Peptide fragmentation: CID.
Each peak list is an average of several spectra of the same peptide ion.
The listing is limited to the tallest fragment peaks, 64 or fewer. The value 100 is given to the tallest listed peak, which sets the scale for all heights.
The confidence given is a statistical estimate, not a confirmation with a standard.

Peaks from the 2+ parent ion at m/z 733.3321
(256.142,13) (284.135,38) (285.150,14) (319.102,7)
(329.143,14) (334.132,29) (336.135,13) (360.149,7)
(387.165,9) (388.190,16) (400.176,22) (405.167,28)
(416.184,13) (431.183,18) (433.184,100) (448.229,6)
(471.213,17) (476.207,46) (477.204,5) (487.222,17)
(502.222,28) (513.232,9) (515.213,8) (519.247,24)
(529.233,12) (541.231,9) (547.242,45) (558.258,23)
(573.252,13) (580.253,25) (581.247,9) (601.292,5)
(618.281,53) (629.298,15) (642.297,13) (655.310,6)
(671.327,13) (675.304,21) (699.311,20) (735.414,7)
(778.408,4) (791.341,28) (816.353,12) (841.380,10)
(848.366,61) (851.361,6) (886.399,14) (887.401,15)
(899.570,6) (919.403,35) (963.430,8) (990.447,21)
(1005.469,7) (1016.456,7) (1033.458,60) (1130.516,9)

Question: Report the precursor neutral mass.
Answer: The calculation (m/z − 1.00728) × 2 returns 1464.650 Da.

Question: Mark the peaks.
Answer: {"336.135": "y2", "433.184": "y3", "580.253": "y4", "791.341": "y6", "848.366": "y7", "919.403": "y8", "990.447": "y9", "334.132": "b3", "405.167": "b4", "476.207": "b5", "547.242": "b6", "618.281": "b7", "675.304": "b8", "886.399": "b10", "1033.458": "b11", "1130.516": "b12", "387.165": "b4-H2O", "529.233": "b6-H2O", "519.247": "a6", "1005.469": "a11", "256.142": "internal-PW-CO", "284.135": "internal-PW", "285.150": "internal-AAAA", "329.143": "internal-DAAA", "416.184": "internal-GPNF", "642.297": "internal-PNFPW", "477.204": "b5 M+1", "581.247": "y4 M+1", "887.401": "b10 M+1"}

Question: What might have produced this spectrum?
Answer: AFDAAAAGPNFPWM 99%

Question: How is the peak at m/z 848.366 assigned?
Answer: m/z: 848.366 | Ion: y7 | Description: the last 7 residues (GPNFPWM), charge 1+

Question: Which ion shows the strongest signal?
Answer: The signal at m/z 433.184 is annotated y3: the last 3 residues (PWM), charge 1+.